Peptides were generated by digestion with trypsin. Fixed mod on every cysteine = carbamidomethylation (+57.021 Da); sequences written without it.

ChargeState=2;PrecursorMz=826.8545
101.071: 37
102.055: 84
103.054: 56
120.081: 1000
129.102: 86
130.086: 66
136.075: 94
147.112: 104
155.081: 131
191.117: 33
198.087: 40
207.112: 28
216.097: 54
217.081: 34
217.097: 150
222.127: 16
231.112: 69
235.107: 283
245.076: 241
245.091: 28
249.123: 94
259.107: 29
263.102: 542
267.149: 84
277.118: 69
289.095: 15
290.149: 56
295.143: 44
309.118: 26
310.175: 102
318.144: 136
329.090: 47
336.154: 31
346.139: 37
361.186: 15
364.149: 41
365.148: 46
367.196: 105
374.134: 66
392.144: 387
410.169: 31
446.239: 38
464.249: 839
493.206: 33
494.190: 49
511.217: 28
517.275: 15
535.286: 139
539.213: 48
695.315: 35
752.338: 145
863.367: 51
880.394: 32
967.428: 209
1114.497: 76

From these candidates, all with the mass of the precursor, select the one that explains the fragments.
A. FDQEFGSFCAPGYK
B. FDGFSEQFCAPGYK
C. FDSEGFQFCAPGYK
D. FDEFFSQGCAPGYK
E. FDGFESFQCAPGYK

D (FDEFFSQGCAPGYK).

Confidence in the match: 99%
Matched peaks:
imm(Q): 101.071
imm(E): 102.055
imm(F): 120.081
y1-H2O: 129.102
y1-NH3: 130.086
imm(Y): 136.075
y1: 147.112
int(PG): 155.081
int(SQ-H2O): 198.087
int(SQ): 216.097
int(DE-CO): 217.081
a2: 235.107
int(DE): 245.076
b2-H2O: 245.091
int(EF-CO): 249.123
int(EF-H2O): 259.107
b2: 263.102
int(FF-CO): 267.149
int(EF): 277.118
int(GCA): 289.095
int(FF): 295.143
y2: 310.175
int(PGY): 318.144
a3: 364.149
y3: 367.196
b3-H2O: 374.134
b3: 392.144
y4-H2O: 446.239
y4: 464.249
a4: 511.217
y5: 535.286
b4: 539.213
y6: 695.315
y7: 752.338
y8-NH3: 863.367
y8: 880.394
y9: 967.428
y10: 1114.497